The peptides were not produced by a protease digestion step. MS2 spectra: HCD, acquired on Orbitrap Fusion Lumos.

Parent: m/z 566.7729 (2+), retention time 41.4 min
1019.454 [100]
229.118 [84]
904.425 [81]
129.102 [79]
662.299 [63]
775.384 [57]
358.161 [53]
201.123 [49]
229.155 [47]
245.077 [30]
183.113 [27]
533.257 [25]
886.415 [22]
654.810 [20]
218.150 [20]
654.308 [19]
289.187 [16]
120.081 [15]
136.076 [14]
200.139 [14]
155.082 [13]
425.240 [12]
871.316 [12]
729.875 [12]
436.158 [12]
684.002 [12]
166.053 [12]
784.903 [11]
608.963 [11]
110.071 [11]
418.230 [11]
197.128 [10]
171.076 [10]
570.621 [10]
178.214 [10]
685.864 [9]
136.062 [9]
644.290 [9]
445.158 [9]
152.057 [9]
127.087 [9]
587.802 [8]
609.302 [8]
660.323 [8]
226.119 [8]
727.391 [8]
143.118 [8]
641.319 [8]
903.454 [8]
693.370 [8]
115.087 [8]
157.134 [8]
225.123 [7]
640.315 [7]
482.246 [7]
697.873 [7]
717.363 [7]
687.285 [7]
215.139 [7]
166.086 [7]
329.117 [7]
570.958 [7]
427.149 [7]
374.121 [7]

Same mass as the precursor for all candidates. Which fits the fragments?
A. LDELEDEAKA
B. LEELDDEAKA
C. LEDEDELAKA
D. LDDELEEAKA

Best fit: A

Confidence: secure
Ions assigned: 200.139 (y2-H2O); 201.123 (a2); 218.150 (y2); 229.118 (b2); 245.077 (internal DE); 289.187 (y3); 358.161 (b3); 374.121 (internal EDE); 418.230 (y4); 445.158 (internal EDEA); 533.257 (y5); 644.290 (y6-H2O); 662.299 (y6); 775.384 (y7); 886.415 (y8-H2O); 904.425 (y8); 1019.454 (y9)